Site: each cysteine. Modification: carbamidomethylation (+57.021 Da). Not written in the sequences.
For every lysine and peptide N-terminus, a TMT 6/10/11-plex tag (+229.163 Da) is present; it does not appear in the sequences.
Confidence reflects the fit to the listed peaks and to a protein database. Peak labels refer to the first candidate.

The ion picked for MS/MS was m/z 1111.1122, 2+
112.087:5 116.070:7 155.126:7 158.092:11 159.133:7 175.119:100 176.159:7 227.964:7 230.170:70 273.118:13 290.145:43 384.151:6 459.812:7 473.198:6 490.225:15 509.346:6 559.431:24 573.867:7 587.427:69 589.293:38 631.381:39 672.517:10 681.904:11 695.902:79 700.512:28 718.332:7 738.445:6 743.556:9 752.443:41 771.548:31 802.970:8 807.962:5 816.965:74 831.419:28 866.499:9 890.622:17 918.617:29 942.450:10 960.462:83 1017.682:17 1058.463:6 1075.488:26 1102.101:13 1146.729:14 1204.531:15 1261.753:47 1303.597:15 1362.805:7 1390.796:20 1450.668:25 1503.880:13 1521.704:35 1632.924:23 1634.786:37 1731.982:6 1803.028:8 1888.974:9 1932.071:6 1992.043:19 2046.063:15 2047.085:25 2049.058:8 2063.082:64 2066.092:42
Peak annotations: 175.12 -> y1 +R | 290.15 -> y2 +D | 490.23 -> y4 +AE | 589.29 -> y5 +V | 718.33 -> y6 +E | 831.42 -> y7 +L | 960.46 -> y8 +E | 1075.49 -> y9 +D | 1204.53 -> y10 +E | 1303.60 -> y11 +V | 1450.67 -> y12 +F | 1521.70 -> y13 +A | 1634.79 -> y14 +L | 587.43 -> b1 +K | 700.51 -> b2 +L | 771.55 -> b3 +A | 918.62 -> b4 +F | 1017.68 -> b5 +V | 1146.73 -> b6 +E | 1261.75 -> b7 +D | 631.38 -> b7++ | 1390.80 -> b8 +E | 695.90 -> b8++ | 1503.88 -> b9 +L | 752.44 -> b9++ | 1632.92 -> b10 +E | 816.97 -> b10++ | 1731.98 -> b11 +V | 866.50 -> b11++ | 1803.03 -> b12 +A | 1932.07 -> b13 +E | 2047.09 -> b14 +D | 158.09 -> y1-NH3 | 273.12 -> y2-NH3 | 473.20 -> y4-NH3 | 942.45 -> y8-H2O | 1058.46 -> y9-NH3 | 807.96 -> b10-H2O++ | 559.43 -> a1 | 672.52 -> a2 | 743.56 -> a3 | 890.62 -> a4 | 1362.81 -> a8 | 1102.10 -> parent-H2O++ | 112.09 -> imm R-NH3 | 230.17 -> intact tag
Suggested sequence: KLAFVEDELEVAEDR 0.99
Modifications: only the fixed ones; Molecular formula: C93[13C]8H163N21[15N]2O32; Mass error: +2.5 ppm; Matched intensity: 84%; Bond coverage: 14 of 14; Residues whose order the peaks leave open: none

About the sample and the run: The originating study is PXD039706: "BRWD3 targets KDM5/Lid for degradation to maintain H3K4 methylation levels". Species sampled: Drosophila melanogaster. Cleavage enzyme: trypsin. Note that the data were acquired on Orbitrap Fusion with HCD fragmentation.